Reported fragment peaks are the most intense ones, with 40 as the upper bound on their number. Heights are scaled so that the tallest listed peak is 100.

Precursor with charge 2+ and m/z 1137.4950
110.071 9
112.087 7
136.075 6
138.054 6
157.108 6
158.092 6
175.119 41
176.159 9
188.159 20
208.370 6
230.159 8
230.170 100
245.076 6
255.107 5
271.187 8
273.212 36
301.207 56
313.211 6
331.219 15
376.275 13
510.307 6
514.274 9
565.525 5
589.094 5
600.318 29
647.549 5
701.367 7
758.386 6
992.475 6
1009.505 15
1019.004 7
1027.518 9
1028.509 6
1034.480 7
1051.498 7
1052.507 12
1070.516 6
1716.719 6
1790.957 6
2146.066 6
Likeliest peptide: [+229.1629]-APSDTGS[+79.9663]LS[+79.9663]PPWDQDRR, good
Modifications: a TMT 6/10/11-plex tag on the N-terminus, phosphorylation on S7 and phosphorylation on S9; Formula: C87[13C]4H143N26[15N]O37P2; Precursor error: +1.6 ppm; Bonds covered: 6 of 16; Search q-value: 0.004; Order not fixed by the main ion series: P2-D4, S7-D15
Fragment assignments:
mz,ion
230.17,tag ion
301.21,b(1)
175.12,y(1)
273.21,a(1)
600.32,b(4)
331.22,y(2)
701.37,b(5)
112.09,Imm-R-17
1051.50,y(8)-18
758.39,b(6)
157.11,y(1)-18
313.21,y(2)-18
158.09,y(1)-17

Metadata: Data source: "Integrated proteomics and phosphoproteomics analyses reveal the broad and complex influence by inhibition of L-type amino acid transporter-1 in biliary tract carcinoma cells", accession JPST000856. This sample is of Homo sapiens origin. Sample details: strain: KKU-100; material: biliary tract cancer cells; extract: IMAC phosphopeptide enrichment. Digestion protease: trypsin. Instrument for these spectra: Q Exactive.